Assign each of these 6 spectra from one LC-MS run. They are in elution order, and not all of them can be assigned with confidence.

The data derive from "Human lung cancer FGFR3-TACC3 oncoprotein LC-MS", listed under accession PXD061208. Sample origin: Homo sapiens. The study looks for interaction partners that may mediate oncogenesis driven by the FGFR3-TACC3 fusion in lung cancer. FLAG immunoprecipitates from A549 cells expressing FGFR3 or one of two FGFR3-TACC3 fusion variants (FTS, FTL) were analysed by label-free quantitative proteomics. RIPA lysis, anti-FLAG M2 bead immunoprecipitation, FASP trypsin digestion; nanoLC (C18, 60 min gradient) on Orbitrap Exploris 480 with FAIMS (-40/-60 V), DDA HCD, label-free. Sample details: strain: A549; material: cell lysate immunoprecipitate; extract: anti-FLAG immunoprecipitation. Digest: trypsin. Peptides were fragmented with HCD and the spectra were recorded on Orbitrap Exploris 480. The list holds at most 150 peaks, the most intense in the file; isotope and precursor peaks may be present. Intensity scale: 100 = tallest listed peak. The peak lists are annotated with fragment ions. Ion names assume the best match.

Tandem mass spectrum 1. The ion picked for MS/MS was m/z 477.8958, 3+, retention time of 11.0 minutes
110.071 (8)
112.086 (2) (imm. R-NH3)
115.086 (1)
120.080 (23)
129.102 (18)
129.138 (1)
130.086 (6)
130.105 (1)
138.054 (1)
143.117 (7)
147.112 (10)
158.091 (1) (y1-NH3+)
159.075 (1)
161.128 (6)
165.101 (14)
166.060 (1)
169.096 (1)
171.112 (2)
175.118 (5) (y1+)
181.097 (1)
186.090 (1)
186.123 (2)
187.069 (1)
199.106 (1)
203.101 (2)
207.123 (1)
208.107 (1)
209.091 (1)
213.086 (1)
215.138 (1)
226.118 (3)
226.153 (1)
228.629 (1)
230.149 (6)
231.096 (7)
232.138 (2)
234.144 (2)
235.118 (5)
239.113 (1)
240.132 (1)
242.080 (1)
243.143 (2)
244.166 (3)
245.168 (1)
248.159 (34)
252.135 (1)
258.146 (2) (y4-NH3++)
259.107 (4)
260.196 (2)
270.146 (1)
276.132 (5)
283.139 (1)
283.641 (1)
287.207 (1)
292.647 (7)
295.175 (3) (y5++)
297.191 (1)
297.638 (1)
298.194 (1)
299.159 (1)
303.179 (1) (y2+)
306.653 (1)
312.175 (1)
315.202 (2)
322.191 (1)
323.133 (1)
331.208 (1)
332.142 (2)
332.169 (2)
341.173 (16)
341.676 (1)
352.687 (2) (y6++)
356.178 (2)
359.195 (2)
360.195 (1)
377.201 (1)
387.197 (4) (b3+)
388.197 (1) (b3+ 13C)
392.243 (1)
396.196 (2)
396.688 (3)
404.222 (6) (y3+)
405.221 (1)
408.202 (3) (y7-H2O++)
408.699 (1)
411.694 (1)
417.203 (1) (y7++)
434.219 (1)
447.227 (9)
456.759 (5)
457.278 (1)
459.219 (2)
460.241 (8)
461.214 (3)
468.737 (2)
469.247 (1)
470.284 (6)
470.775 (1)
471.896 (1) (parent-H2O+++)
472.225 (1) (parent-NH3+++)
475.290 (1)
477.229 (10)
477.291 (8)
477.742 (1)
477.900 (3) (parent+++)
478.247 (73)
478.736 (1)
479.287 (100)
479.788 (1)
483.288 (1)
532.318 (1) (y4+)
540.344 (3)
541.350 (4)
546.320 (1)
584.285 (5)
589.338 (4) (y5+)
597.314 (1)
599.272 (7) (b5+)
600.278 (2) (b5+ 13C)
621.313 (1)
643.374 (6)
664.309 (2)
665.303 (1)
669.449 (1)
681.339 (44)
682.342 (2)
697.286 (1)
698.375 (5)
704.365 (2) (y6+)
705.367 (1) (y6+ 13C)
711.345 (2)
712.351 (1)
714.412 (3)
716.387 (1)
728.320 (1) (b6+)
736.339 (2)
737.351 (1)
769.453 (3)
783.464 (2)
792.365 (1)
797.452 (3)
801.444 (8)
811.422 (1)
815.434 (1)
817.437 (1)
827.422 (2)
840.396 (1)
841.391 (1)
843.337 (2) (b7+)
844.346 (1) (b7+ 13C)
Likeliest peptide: RETPDEN(deam)GKTQR
Est. probability: 90%

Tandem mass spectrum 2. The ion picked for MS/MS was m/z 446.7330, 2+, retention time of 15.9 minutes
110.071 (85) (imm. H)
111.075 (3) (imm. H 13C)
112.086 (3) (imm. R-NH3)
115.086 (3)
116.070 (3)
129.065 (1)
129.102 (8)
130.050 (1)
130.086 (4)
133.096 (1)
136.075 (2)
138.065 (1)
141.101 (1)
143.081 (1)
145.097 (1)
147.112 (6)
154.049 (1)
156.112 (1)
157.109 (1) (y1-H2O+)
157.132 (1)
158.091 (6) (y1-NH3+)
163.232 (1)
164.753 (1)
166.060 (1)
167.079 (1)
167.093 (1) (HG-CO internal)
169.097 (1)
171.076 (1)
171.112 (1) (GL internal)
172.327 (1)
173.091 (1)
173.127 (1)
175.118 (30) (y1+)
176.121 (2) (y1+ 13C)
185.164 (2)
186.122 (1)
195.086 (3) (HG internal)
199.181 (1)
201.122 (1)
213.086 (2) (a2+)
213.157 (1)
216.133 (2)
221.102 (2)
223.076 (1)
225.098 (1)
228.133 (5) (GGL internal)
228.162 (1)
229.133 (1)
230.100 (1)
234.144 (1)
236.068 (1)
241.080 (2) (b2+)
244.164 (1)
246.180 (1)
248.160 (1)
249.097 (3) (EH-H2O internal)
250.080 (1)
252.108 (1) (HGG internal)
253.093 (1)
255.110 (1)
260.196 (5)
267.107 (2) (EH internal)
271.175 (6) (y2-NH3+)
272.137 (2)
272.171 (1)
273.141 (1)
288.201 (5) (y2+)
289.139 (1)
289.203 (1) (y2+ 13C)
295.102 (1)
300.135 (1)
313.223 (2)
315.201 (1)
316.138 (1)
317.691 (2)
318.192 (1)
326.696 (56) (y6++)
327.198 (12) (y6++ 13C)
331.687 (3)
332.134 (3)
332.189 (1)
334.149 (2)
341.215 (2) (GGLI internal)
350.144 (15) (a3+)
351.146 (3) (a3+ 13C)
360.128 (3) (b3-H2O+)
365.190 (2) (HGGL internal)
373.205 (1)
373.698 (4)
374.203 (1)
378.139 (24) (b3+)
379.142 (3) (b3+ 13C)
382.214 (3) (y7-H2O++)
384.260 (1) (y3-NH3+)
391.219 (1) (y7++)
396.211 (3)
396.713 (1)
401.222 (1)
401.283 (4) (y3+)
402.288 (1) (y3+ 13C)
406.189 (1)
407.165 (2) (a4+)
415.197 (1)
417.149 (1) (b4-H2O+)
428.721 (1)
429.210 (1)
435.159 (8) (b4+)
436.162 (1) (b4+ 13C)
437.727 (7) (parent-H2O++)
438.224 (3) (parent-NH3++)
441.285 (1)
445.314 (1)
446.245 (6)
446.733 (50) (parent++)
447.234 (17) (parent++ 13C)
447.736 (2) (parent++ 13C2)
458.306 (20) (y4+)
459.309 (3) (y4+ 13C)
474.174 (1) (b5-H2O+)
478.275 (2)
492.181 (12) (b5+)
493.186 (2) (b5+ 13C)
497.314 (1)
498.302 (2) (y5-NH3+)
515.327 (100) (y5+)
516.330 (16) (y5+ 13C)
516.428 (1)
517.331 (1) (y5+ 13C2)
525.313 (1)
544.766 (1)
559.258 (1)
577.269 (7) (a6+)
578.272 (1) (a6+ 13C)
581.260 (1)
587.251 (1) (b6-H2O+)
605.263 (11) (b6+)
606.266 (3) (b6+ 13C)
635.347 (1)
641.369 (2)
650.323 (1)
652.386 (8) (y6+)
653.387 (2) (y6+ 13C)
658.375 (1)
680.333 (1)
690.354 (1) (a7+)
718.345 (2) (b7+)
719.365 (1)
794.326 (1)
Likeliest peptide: E(-h2o)EHGGLIR
Est. probability: 50%
Other contenders: EE(-h2o)HGGLIR, 40%
Too few site-determining ions to place the modification firmly.

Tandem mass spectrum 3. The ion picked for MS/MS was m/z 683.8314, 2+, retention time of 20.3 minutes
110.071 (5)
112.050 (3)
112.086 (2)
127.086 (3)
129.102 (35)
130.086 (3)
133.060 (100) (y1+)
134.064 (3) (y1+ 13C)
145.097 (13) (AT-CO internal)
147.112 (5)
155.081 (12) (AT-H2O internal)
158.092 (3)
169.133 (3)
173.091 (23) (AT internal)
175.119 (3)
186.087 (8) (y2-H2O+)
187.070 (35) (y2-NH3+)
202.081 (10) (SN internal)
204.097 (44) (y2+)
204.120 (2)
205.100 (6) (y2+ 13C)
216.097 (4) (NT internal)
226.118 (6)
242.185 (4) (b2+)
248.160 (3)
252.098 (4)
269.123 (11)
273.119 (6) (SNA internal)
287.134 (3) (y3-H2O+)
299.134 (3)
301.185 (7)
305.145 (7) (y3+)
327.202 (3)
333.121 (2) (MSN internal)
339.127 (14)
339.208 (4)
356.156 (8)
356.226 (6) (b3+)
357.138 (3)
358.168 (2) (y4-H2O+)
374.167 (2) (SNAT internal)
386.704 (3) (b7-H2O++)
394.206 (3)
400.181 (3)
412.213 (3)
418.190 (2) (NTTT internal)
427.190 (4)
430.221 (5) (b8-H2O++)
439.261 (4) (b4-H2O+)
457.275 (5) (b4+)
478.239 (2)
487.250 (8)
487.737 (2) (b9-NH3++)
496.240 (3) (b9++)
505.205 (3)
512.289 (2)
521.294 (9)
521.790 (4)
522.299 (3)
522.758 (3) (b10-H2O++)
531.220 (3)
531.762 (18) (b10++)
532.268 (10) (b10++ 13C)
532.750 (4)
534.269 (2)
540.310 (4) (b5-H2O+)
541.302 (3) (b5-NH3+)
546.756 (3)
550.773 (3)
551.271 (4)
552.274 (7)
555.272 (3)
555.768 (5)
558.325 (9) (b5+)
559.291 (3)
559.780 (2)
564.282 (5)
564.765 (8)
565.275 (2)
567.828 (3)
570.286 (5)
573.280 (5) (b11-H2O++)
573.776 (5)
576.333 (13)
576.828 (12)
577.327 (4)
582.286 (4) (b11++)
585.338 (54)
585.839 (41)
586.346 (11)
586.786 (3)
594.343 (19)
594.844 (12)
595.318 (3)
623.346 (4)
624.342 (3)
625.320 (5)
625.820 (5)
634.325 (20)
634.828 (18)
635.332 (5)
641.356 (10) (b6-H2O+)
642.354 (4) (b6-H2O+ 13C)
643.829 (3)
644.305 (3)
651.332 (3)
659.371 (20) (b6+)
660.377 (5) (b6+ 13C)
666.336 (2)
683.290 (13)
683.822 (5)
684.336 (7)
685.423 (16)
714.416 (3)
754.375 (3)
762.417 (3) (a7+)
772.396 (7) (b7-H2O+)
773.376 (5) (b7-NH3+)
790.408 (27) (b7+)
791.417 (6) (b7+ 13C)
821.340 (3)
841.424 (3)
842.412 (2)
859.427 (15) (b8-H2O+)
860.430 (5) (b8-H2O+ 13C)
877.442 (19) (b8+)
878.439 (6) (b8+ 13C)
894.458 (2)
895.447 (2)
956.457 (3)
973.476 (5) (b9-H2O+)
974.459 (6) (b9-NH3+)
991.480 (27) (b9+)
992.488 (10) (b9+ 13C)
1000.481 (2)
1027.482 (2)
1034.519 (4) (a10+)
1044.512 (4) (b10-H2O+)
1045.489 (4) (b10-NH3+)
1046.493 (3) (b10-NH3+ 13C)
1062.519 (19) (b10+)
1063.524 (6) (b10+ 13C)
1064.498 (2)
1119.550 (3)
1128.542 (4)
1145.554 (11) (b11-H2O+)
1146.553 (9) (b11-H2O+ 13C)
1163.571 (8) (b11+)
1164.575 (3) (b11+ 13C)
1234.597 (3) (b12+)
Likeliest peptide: KLNTTTMSNATAN
Est. probability: 99%

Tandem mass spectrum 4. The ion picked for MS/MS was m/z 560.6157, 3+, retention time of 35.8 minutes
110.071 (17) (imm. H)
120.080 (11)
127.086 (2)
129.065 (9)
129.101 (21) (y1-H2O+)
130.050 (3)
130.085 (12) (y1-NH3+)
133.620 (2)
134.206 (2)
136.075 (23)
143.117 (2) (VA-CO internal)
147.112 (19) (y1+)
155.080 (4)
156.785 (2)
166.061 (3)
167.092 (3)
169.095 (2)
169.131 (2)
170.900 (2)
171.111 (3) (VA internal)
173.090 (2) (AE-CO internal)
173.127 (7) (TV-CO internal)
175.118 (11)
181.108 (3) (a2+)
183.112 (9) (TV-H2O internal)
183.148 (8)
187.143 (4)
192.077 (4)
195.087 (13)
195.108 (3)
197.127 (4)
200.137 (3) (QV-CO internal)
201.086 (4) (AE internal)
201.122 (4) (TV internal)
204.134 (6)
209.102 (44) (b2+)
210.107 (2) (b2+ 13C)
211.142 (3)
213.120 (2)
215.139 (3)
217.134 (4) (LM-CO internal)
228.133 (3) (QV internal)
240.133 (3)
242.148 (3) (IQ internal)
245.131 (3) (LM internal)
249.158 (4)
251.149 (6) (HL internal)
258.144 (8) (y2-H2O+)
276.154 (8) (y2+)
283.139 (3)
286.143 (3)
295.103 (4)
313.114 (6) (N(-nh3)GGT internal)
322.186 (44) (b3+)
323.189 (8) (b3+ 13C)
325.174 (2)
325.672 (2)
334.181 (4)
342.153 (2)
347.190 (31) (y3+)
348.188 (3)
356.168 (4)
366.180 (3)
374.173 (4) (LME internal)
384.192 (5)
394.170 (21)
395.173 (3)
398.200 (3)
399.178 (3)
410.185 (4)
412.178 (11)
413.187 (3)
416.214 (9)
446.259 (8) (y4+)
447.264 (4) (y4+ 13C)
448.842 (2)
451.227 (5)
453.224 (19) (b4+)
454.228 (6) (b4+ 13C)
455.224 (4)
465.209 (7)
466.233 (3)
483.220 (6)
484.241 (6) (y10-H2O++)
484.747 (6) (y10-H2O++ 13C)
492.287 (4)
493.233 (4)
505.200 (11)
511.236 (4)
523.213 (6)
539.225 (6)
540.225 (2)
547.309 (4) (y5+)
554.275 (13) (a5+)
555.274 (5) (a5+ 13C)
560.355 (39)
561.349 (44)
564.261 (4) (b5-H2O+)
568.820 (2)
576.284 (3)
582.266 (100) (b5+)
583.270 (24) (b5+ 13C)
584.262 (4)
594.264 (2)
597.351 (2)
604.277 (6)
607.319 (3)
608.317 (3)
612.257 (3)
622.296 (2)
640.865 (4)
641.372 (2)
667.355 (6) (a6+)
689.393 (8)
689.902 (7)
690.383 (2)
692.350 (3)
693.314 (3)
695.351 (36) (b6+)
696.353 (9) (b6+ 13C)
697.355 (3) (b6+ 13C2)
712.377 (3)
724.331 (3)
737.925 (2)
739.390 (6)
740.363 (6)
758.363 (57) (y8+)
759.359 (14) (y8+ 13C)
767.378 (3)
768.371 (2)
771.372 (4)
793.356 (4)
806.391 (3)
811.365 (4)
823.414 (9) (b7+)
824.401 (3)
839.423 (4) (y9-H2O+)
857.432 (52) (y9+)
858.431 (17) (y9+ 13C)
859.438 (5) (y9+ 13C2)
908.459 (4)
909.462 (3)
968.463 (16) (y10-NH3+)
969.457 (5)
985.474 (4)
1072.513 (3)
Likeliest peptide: AHLMEIQVN(-nh3)GGTVAEK
Est. probability: 70%
Other contenders: something else, 30%

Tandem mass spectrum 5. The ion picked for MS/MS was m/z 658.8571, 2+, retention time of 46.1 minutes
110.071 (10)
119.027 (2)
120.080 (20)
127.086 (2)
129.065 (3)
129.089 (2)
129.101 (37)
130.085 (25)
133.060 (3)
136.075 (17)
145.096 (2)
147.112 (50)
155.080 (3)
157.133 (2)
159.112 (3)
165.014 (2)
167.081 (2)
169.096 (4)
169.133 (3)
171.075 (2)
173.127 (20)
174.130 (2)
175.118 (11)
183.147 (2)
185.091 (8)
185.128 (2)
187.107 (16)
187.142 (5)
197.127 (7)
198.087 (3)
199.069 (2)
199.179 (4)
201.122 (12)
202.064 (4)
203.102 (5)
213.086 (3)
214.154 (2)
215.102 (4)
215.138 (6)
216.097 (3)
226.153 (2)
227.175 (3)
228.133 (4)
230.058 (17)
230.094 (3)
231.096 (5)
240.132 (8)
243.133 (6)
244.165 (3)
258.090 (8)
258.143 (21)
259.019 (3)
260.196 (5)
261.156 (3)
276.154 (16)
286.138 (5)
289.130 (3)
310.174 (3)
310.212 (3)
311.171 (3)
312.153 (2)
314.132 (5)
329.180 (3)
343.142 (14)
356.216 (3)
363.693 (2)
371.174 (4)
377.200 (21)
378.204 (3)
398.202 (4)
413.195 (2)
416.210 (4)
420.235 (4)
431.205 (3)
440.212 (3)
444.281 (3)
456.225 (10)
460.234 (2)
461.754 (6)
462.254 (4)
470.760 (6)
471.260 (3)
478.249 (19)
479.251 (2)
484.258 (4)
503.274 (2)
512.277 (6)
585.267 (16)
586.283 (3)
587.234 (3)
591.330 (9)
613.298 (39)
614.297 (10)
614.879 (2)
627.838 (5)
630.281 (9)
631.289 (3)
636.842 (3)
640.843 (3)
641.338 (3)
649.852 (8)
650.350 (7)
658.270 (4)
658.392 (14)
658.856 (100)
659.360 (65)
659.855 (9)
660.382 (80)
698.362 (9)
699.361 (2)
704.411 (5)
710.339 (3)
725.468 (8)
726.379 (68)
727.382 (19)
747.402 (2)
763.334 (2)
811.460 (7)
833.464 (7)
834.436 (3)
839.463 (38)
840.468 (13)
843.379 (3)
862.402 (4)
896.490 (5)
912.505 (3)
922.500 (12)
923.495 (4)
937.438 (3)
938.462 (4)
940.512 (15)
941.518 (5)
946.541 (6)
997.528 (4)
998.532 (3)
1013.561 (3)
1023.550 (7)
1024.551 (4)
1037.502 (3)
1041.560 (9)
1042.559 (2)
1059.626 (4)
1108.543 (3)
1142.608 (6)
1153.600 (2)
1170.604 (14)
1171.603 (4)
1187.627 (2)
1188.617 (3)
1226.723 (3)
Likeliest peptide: not identified

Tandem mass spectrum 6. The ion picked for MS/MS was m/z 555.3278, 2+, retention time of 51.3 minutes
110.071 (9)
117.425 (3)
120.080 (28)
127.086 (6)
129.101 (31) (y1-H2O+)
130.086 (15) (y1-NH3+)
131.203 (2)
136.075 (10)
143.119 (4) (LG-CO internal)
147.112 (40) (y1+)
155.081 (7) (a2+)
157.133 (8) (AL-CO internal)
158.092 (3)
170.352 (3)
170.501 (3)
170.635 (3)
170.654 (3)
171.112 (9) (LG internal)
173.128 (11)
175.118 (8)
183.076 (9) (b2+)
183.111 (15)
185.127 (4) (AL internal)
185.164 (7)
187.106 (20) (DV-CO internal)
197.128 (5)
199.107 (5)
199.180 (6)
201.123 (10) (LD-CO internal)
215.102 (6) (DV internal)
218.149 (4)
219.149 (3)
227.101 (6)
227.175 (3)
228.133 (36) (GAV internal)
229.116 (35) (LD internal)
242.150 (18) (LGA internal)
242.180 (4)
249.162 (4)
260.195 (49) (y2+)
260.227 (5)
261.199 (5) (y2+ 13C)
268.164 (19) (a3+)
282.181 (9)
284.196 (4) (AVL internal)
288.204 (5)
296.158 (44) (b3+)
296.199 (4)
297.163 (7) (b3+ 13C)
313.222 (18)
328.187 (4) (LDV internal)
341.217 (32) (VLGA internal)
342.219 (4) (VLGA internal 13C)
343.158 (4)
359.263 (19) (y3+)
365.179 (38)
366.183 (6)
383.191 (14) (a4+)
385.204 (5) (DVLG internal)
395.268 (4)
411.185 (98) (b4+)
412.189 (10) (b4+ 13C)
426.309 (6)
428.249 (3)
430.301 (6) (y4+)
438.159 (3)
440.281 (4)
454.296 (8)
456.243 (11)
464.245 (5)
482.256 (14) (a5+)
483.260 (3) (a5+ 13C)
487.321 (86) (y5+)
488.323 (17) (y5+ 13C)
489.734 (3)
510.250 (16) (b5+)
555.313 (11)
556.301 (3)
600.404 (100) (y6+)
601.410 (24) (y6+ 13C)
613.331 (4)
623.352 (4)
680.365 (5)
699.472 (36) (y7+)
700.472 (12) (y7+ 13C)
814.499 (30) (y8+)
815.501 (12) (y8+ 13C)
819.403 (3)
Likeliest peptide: (pyro)-EALDVLGAVLK
Est. probability: 75%
Other contenders: something else, 25%